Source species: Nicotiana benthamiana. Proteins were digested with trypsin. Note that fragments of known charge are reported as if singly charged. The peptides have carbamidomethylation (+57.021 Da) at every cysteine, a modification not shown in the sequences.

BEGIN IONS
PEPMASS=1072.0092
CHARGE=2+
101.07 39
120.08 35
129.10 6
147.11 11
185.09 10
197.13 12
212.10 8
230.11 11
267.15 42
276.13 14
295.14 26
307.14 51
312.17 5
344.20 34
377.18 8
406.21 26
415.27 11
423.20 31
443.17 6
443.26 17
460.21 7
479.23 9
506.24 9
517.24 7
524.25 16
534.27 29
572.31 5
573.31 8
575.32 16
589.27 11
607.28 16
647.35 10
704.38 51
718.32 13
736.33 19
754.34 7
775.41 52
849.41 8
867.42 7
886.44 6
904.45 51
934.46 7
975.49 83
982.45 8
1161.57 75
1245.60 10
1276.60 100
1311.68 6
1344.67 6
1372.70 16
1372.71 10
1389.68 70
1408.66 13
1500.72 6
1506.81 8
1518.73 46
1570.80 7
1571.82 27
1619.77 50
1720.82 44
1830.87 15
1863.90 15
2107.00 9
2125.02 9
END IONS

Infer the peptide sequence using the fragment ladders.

From precursor m/z 1072.0092 and charge 2+, the neutral mass comes to 2142.004 Da.

y series (read from the C-terminus; start 19.018, water plus a proton):
y1 147.11: +128.09 = K
y2 307.14: +160.03 = C(+57.02)
y3 406.21: +99.07 = V
y4 534.27: +128.06 = Q
y5 647.35: +113.08 = L/I
y6 704.38: +57.03 = G
y7 775.41: +71.03 = A
y8 904.45: +129.04 = E
y9 975.49: +71.04 = A
y10 1161.57: +186.08 = W
y11 1276.60: +115.03 = D
y12 1389.68: +113.08 = L/I
y13 1518.73: +129.05 = E
y14 1619.77: +101.04 = T
y15 1720.82: +101.05 = T
Last y ion to MH+: 422.19 = an unread stretch

b fragments, read from the N-terminus, starting with one proton (1.007):
b2 295.14: +294.13 = perhaps F + F
b3 423.20: +128.06 = Q
b4 524.25: +101.05 = T
b6 754.34: +230.09 = a gap, perhaps E + T, or M + V
b7 867.42: +113.08 = L/I
b8 982.45: +115.03 = D

That gives (294.13 Da)QTTELDWAEAGLQVCK; these steps do not settle the rest. L is written for L/I.

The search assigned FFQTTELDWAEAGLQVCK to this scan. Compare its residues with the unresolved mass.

294.13: FF, 294.137 by calculation
The whole peptide comes to 2142.009 Da, against 2142.004 measured.

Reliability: 0.99
Assigned peaks: Imm-Q = 101.07, Imm-F = 120.08, y(1)-H2O+ = 129.10, y(1)+ = 147.11, internal-QT-H2O = 212.10, internal-QT = 230.11, a(2)+ = 267.15, internal-FQ = 276.13, b(2)+ = 295.14, y(2)+ = 307.14, internal-FQT = 377.18, y(3)+ = 406.21, b(3)+ = 423.20, b(4)-H2O+ = 506.24, y(4)-NH3+ = 517.24, b(4)+ = 524.25, y(4)+ = 534.27, b(5)-H2O+ = 607.28, y(5)+ = 647.35, y(6)+ = 704.38, b(6)-H2O+ = 736.33, b(6)+ = 754.34, y(7)+ = 775.41, b(7)-H2O+ = 849.41, b(7)+ = 867.42, y(8)-H2O+ = 886.44, y(8)+ = 904.45, y(9)+ = 975.49, b(8)+ = 982.45, y(10)+ = 1161.57, y(11)+ = 1276.60, y(12)+ = 1389.68, y(13)-H2O+ = 1500.72, y(13)+ = 1518.73, y(14)+ = 1619.77, y(15)+ = 1720.82, y(16)-H2O+ = 1830.87